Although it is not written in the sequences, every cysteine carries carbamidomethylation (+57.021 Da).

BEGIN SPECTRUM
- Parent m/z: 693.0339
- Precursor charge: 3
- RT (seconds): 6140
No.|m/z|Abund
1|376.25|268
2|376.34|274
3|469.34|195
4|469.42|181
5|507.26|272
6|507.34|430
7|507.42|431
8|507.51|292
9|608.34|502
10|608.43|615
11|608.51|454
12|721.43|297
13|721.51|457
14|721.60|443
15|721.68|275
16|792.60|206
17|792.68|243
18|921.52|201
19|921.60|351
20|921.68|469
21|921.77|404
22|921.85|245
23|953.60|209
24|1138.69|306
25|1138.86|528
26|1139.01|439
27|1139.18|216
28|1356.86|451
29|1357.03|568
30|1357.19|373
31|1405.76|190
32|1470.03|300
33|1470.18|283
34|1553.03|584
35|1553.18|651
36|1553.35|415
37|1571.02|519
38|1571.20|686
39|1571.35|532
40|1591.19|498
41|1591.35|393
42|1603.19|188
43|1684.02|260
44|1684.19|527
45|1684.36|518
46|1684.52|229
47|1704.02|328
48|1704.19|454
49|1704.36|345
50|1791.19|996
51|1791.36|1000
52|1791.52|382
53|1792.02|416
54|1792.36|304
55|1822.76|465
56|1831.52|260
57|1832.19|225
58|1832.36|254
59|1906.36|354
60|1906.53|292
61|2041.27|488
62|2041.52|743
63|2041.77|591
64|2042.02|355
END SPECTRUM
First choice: LNQIGTLSETVEAITMTQK
Estimated probability: 90%
Molecular formula: C88H153N23O32S | Theoretical neutral mass: 2076.0773 Da | Mass error: +1.3 ppm | Intensity explained: 17% | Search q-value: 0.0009 | Protein match: Enolase (eno, Q6MTZ2) | Observed mass: 2076.080 Da | Stretches of unproven order: L1-I4, G5-V11, T17-K19
Peaks accounted for: 376.34 = y3, 507.42 = y4, 608.43 = y5, 721.51 = y6, 792.68 = y7, 921.68 = y8, 469.34 = b4, 1356.86 = b13, 1470.03 = b14, 1571.02 = b15, 1832.19 = y17-H2O, 1684.02 = b16-H2O

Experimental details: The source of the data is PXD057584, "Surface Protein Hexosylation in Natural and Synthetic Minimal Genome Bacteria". The study's record names Mycoplasmoides genitalium G37 and Mycoplasma mycoides subsp. capri str. GM12. Recorded for this sample: strain: JCVI-Syn3A; material: membrane-enriched cell fraction; genotype: synthetic minimal genome; medium: SP4 medium with 3 mg/mL maltose; time: stationary phase; extract: trypsin/Lys-C digest, C18 cleanup. The protein sample was treated with trypsin for digestion. Acquisition instrument: LTQ Orbitrap Velos Pro. Fragment m/z values are accurate only to about 0.5.